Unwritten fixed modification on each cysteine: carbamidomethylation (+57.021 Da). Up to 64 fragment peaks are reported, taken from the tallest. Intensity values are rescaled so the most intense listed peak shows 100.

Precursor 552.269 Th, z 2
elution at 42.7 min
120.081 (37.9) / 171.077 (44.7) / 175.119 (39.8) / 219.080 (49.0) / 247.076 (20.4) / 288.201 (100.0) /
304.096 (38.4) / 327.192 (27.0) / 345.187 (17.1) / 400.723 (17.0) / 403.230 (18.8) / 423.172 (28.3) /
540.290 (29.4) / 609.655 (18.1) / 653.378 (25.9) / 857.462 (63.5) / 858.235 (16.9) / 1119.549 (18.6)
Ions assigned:
mz,ion
175.119,y1
288.201,y2
403.230,y3
540.290,y4
653.378,y5
327.192,y5^2
400.723,y6^2
857.462,y7
247.076,b2
304.096,b3
219.080,a2
120.081,imm. F
First choice: DMGFIHDIR
Estimated confidence: 0.99
Modifications: none | Calculated monoisotopic mass: 1102.5230 Da | Matched intensity: 76% | Backbone bonds with an ion: 7 of 8 | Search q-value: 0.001 | Observed mass: 1102.523 Da | Peptide ends: one end was not made by the enzyme | Order not fixed by the main ion series: D1-M2

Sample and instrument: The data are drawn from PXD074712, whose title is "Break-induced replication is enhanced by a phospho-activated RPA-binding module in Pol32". The study's record names Escherichia coli and Saccharomyces cerevisiae. Experimental condition: material: recombinant Trx-Pol32 RBM (aa 248-264) fusion protein expressed in E. coli; treatment: in vitro kinase reaction with TAP-tagged Cka2. The sample was digested using trypsin. Recorded with HCD fragmentation (instrument: Orbitrap Exploris 480).